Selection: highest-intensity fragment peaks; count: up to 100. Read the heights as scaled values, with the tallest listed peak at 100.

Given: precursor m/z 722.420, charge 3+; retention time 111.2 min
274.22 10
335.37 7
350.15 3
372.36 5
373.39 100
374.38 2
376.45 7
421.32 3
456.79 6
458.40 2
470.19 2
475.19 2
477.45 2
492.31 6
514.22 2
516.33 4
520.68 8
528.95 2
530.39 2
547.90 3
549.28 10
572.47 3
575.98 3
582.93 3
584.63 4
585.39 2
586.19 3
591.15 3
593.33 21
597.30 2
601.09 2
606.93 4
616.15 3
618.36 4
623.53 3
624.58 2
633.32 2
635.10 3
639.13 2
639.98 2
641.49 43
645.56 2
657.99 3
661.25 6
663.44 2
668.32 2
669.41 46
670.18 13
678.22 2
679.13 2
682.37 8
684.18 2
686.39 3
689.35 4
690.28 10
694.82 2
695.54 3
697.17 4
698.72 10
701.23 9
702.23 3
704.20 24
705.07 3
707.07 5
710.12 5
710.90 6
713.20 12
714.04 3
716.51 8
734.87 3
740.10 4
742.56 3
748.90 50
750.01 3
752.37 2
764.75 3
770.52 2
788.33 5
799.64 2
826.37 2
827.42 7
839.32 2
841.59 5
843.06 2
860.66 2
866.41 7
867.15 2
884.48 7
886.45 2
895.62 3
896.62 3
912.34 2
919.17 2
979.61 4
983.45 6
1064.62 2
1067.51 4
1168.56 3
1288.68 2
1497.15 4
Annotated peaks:
  748.90 b14++
  669.41 y4
  641.49 b11++
  704.20 y13-NH3++
  698.72 b13++
  827.42 y6
  983.45 b8
  979.61 y8-H2O
  572.47 y3
  1168.56 b10
Assignment: [TMT6plex]-AQNAQVAAGQLGGTPPVK[TMT6plex] [99%]
Mods: a TMT 6/10/11-plex tag on the N-terminus and a TMT 6/10/11-plex tag on K18 | Molecular formula: C89[13C]8H163N25[15N]2O28 | Theoretical neutral mass: 2164.2370 Da | Share of listed intensity explained: 30% | Backbone bonds with an ion: 7 of 17 | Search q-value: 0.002 | Measured neutral mass: 2164.238 Da | Order not shown by the fragments: A1-A8, G9-Q10, P16-K18

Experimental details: Cleavage enzyme: trypsin. Peptides were fragmented with CID and the spectra were recorded on Orbitrap Fusion Lumos. Fragment tolerance: 0.5 m/z.